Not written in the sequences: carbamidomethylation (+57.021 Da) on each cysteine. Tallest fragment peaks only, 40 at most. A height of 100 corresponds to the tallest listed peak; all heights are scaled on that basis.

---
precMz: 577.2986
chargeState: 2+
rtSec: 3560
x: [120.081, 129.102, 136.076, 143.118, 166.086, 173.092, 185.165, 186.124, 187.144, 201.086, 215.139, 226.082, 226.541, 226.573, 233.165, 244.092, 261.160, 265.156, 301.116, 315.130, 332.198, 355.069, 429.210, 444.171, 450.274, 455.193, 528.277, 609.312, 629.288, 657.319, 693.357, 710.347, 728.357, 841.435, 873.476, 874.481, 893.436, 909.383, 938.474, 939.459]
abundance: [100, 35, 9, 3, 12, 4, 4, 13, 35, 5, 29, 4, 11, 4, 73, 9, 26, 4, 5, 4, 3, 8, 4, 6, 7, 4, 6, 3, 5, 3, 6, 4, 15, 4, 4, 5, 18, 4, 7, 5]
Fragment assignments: {"166.086": "y1 +F", "265.156": "y2 +V", "450.274": "y4 +GK", "693.357": "y6 +NE", "893.436": "y8 +AE", "261.160": "b2 +FL", "332.198": "b3 +A", "233.165": "a2", "173.092": "int. AE-CO", "186.124": "int. GK", "201.086": "int. AE", "226.082": "int. EN-H2O", "244.092": "int. EN", "301.116": "int. NEG", "315.130": "int. AEN", "429.210": "int. NEGK", "444.171": "int. AENE", "120.081": "imm F"}
Call: FLAENEGKVF
Estimated confidence: firm
Chemical formula: C54H80N12O16
Monoisotopic mass: 1152.5815 Da
Mass error: +1.0 ppm
Share of listed intensity explained: 59%
Cleavages seen: 6 of 9
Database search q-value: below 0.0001
Source protein: Response regulator with CheY-like receiver domain and winged-helix DNA-binding domain (Ferpe_0080, H9U9P9)
Organism: Fervidobacterium pennivorans

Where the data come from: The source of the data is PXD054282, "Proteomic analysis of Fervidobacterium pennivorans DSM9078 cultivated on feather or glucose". Sample: Fervidobacterium pennivorans DSM 9078. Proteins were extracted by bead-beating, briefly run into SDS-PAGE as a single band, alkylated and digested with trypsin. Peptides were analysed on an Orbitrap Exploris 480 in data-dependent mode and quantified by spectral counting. Sample conditions: strain: DSM 9078; genome: CP003260. Protease for the digest: trypsin. The mass spectrometer used for acquisition was Orbitrap Exploris 480.